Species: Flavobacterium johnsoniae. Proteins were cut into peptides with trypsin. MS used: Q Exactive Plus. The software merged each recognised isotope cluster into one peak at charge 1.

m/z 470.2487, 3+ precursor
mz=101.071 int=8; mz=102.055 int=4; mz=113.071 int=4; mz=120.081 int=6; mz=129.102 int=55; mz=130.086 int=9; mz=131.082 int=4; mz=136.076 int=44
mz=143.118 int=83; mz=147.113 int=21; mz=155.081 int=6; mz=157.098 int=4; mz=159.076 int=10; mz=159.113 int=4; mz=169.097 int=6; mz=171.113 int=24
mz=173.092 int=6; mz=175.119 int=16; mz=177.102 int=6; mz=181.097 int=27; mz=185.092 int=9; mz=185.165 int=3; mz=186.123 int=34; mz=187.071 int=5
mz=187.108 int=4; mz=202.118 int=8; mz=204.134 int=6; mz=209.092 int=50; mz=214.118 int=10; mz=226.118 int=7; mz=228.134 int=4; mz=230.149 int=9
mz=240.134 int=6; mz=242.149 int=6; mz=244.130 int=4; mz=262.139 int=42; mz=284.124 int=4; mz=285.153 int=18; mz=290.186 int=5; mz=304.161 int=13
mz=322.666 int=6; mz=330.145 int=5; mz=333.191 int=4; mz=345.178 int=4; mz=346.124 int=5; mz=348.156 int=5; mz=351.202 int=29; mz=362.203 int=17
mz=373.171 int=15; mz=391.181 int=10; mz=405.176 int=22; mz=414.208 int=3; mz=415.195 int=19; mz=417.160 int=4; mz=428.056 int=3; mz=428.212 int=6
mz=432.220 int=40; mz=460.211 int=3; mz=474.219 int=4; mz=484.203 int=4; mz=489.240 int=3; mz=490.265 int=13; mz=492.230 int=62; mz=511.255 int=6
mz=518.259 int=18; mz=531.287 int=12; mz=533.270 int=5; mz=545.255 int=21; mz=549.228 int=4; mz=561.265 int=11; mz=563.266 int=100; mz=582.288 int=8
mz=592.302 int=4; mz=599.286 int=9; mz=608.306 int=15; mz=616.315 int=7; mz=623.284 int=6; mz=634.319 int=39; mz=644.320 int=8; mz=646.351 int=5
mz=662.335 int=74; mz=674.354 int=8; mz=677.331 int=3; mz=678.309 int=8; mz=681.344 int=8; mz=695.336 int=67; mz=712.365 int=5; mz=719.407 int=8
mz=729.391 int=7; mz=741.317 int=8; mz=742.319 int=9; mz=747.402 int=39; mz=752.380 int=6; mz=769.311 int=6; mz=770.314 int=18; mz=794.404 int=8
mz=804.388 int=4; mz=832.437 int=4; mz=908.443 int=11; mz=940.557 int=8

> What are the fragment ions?
102.06 Imm-E, 129.10 y1-H2O, 130.09 y1-NH3, 136.08 Imm-Y, 147.11 y1, 230.15 b2, 244.13 y2-H2O, 262.14 y2, 322.67 y6-H2O^2, 330.15 internal-PSY-H2O, 346.12 internal-TED, 348.16 internal-PSY, 373.17 y3-H2O, 391.18 y3, 405.18 internal-PSYG, 417.16 internal-ATED, 474.22 y4-H2O, 492.23 y4, 518.26 internal-PSYGI, 545.26 y5-H2O, 563.27 y5, 634.32 b6, 644.32 y6-H2O, 662.34 y6, 719.41 a7, 729.39 b7-H2O, 747.40 b7, 832.44 y8

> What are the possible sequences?
TKPSYGIVATEDK
Match confidence: 98%

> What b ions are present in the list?
b2, b6 and b7.

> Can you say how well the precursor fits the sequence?
That is an error of -0.2 ppm, since the calculated m/z is 470.2488.